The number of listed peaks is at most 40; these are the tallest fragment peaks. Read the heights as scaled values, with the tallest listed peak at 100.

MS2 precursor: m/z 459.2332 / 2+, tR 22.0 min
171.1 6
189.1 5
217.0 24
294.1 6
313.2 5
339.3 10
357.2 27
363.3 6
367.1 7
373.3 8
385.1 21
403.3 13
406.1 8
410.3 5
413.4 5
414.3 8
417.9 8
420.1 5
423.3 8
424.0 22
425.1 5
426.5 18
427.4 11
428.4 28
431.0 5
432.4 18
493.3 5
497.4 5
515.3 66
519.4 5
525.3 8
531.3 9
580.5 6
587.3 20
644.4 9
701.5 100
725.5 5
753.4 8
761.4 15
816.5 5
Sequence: TDGEASPLK
Estimated probability: 0.99
Modifications: none
Theoretical neutral mass: 916.4502 Da
Matched intensity: 53%
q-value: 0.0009
Measured neutral mass: 916.452 Da
Order taken from the database: A5-S6, P7-K9
Marked peaks:
y3: 357.2
y5: 515.3
y6: 644.4
y7: 701.5
y8: 816.5
b2: 217.0
b4: 403.3
y3-H2O: 339.3
y5-H2O: 497.4
b4-H2O: 385.1
b8-H2O: 753.4
a2: 189.1

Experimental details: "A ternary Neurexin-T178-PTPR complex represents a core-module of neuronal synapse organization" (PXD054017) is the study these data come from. The study's record names Mus musculus and Rattus norvegicus. Sample conditions: material: brain membrane fraction; treatment: affinity purification with anti-CAC1E; method: Orbitrap Elite, CID top10. Digestion protease: trypsin. Fragmentation was carried out by CID. The fragment scans are low resolution (about ±0.5 m/z).